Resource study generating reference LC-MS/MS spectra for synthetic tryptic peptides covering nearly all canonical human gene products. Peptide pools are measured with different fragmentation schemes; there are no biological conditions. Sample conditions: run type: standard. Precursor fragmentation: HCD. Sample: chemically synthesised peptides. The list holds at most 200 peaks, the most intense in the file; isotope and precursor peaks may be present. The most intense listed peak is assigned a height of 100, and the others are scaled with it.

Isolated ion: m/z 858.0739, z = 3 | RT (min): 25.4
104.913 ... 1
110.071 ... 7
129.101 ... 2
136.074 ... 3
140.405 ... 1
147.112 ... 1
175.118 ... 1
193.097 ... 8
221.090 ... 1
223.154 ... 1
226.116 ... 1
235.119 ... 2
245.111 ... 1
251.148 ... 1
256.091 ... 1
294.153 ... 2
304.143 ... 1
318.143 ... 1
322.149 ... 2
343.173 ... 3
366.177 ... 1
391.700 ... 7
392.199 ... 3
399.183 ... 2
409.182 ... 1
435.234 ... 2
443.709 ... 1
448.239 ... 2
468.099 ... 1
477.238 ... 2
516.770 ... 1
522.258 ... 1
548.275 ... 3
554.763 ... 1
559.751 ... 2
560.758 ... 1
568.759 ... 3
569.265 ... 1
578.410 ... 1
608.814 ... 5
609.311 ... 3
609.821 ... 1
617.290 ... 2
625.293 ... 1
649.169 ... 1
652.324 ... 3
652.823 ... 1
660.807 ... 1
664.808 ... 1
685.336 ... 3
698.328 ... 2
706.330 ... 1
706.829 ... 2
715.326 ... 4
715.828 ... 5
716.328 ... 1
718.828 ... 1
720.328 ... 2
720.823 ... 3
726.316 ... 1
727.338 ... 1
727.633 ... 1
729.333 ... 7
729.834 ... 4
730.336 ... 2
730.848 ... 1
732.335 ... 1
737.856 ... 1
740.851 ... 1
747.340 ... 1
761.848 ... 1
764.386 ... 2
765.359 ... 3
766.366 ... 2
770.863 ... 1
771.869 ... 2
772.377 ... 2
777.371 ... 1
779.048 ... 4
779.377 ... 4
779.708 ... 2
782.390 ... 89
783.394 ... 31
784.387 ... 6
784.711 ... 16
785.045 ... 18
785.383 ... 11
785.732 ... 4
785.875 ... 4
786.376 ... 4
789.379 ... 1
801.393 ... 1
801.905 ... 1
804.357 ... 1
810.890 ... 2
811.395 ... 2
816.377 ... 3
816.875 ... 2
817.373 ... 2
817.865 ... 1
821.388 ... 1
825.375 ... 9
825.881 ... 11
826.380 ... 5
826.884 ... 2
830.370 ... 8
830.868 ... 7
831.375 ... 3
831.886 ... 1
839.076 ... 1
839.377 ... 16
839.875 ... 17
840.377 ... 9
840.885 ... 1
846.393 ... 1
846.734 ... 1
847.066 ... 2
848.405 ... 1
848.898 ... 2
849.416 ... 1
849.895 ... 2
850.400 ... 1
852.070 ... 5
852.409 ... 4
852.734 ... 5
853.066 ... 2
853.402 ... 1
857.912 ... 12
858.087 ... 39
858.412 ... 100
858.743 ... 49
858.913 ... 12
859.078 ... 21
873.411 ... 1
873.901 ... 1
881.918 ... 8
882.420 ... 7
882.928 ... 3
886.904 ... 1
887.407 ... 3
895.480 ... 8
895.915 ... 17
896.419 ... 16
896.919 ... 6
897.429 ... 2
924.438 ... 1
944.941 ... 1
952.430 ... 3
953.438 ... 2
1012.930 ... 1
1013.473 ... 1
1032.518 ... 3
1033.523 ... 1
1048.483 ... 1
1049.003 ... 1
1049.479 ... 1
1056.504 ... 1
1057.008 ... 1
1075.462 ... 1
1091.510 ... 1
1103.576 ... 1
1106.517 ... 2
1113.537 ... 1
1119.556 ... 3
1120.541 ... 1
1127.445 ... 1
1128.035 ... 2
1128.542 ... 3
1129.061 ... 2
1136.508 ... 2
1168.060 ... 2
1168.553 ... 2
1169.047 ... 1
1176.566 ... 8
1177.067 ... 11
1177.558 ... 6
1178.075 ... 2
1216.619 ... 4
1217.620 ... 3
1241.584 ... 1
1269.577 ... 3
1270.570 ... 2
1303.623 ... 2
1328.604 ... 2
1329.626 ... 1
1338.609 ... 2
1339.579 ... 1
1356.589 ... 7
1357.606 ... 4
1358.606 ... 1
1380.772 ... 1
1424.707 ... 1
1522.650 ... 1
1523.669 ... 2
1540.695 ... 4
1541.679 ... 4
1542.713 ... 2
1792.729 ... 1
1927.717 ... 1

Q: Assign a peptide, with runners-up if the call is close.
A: GYPGSGRNYPGYSPSHIPHASQSR
ID confidence: almost certain

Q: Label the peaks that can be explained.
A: y1 (175.118), y4 (477.238), y5 (548.275), y6 (685.336), y6++ (343.173), y7 (782.390), y7++ (391.700), y8 (895.480), y8++ (448.239), y9 (1032.518), y9++ (516.770), y10 (1119.556), y11 (1216.619), y11++ (608.814), y12++ (652.324), y15++ (810.890), y21++ (1128.035), y22++ (1176.566), y22+++ (784.711), b2 (221.090), b3 (318.143), b8 (789.379), b9 (952.430), b10 (1049.479), b11 (1106.517), b12 (1269.577), b13 (1356.589), b14++ (727.338), b15 (1540.695), b16++ (839.377), b17++ (895.915), b20++ (1048.483), y7-H2O (764.386), y7-NH3 (765.359), y15-H2O++ (801.905), y22-NH3++ (1168.060), b13-H2O (1338.609), b13-NH3 (1339.579), b14-NH3++ (718.828), b15-H2O (1522.650), b15-NH3 (1523.669), b15-H2O++ (761.848), b16-H2O++ (830.370), b17-H2O++ (886.904), b17-NH3++ (887.407), a2 (193.097), a9 (924.438), a13 (1328.604), parent-H2O+++ (852.070), internal HI-CO (223.154), internal PH (235.119), internal HI (251.148), internal PSH-H2O (304.143), internal PSH (322.149), internal SPSH (409.182), internal PSHI (435.234), H immonium (110.071), Y immonium (136.074), y7++ isotope (392.199), y11++ isotope (609.311), y12++ isotope (652.823), y7-NH3 isotope (766.366), y7 isotope (783.394), y22+++ isotope (785.045), y22+++ 2nd isotope (785.383), y15++ isotope (811.395), b16-H2O++ isotope (830.868), b16-H2O++ 2nd isotope (831.375), b16++ isotope (839.875), b16++ 2nd isotope (840.377), b16++ 3rd isotope (840.885), parent-H2O+++ isotope (852.409), b17++ isotope (896.419), b17++ 2nd isotope (896.919), b9 isotope (953.438), y9 isotope (1033.523), y21++ isotope (1128.542), y22-NH3++ isotope (1168.553), y22-NH3++ 2nd isotope (1169.047), y22++ isotope (1177.067), y11 isotope (1217.620), b12 isotope (1270.570)